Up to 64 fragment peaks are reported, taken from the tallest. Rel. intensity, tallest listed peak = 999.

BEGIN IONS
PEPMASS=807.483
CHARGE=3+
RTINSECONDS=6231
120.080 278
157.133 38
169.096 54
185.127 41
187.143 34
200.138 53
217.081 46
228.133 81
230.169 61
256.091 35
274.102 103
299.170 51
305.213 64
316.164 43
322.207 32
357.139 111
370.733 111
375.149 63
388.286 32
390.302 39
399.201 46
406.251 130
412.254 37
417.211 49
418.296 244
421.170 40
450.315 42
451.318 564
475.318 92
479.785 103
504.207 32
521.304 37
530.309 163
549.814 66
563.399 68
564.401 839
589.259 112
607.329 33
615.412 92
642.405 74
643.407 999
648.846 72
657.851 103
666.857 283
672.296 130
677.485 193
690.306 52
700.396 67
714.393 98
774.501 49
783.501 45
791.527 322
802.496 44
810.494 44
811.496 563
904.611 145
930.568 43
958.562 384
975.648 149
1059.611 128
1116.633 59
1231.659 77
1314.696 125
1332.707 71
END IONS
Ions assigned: b4 at 643.407, y2 at 564.401, y1 at 451.318, b6 at 811.496, b7 at 958.562, y4 at 791.527, F immonium at 120.080, b1 at 418.296, y3 at 677.485, y6 at 975.648, y5 at 904.611, b8 at 1059.611, b11-18 at 1314.696, int(PAFTGD) at 589.259, int(TGD) at 274.102, a4 at 615.412, b2 at 475.318, int(LN) at 228.133, b10 at 1231.659, b11 at 1332.707, tag ion at 305.213, int(TGDT) at 375.149, b9 at 1116.633, int(PA) at 169.096, int(LN-28) at 200.138, int(ALN) at 299.170, y4-17 at 774.501, int(PAFT) at 417.211, int(DT) at 217.081, a6 at 783.501, int(PAF) at 316.164, a7 at 930.568, int(IA) at 185.127, int(FTGD) at 421.170, a1 at 390.302, int(IA-28) at 157.133, int(IALN) at 412.254, int(TGD-18) at 256.091
ID: [+304.2071]-IGPAPAFTGDTIALNIIK[+304.2071] - 0.99
Mods: a TMTpro tag on the N-terminus and a TMTpro tag on K18; Molecular formula: C100[13C]14H188N22[15N]4O30; Source protein: Fibulin-2 (FBLN2, P98095); Residues the ladder does not order: P3-A4, P5-A6

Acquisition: The biological material was derived from Homo sapiens. Peptides were generated by digestion with trypsin. Tandem mass spectra were obtained on Orbitrap Exploris 480 by means of HCD fragmentation.